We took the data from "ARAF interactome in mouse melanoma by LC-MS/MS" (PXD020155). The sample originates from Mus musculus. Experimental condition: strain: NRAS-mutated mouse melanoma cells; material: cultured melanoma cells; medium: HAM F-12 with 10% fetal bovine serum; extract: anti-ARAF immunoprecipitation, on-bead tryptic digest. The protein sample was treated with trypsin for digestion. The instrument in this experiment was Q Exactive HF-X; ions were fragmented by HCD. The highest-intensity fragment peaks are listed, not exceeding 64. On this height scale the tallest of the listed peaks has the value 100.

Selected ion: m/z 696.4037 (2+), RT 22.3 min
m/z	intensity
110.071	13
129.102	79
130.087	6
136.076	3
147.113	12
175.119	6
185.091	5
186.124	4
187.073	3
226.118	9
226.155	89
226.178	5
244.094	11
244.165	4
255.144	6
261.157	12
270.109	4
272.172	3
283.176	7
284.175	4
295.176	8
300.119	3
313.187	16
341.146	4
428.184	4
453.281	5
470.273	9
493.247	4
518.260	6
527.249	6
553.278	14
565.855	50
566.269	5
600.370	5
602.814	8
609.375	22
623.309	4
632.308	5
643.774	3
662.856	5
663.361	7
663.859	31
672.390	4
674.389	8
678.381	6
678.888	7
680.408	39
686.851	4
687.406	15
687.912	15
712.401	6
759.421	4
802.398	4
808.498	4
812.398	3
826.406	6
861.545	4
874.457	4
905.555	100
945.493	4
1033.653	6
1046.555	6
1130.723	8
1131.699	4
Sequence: SSSPKPKPLPTPR
Est. probability: 99%
Competing matches: none
Modified residues: none
Intensity explained: 44%
Cleavages seen: 9 of 12
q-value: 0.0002
Source protein: E3 ubiquitin-protein ligase MYCBP2 (Mycbp2, Q7TPH6)
Residues the ladder does not order: P8-L9, P10-T11
Annotated peaks:
m/z 175.12: y1
m/z 272.17: y2
m/z 470.27: y4
m/z 680.41: y6
m/z 808.50: y7
m/z 905.56: y8
m/z 453.28: y8++
m/z 1033.65: y9
m/z 1130.72: y10
m/z 565.86: y10++
m/z 609.38: y11++
m/z 712.40: b7
m/z 255.14: y2-NH3
m/z 600.37: y11-H2O++
m/z 244.09: b3-H2O
m/z 341.15: b4-H2O
m/z 687.41: p-H2O++
m/z 295.18: internal SPK-H2O
m/z 313.19: internal SPK
m/z 687.91: p-H2O++ 13C